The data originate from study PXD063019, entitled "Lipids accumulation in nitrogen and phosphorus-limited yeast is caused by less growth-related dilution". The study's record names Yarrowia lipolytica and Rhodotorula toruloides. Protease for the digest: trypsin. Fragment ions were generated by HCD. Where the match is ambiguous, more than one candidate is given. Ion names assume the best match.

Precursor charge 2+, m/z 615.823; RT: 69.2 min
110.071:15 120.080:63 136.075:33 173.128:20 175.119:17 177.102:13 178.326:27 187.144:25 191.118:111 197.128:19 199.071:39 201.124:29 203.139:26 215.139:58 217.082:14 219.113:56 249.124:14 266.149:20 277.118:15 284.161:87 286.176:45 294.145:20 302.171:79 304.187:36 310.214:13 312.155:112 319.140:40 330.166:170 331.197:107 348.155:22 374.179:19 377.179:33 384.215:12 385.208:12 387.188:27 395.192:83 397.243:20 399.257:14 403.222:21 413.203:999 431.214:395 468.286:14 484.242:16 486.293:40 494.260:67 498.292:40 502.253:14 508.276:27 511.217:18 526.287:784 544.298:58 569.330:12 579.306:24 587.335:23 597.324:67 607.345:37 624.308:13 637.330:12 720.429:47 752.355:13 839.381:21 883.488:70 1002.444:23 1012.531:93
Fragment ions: 120.080 immonium F, 136.075 immonium Y, 191.118 a(2), 219.113 b(2), 331.197 y(3), 348.155 b(3), 494.260 y(4), 511.217 b(4), 607.345 y(5), 624.308 b(5), 720.429 y(6), 883.488 y(7), 1012.531 y(8)
Best hit: AFEYLLYPSK, probability 0.99
PTMs: none
Calculated monoisotopic mass: 1229.6332 Da
Neutral mass: 1229.631 Da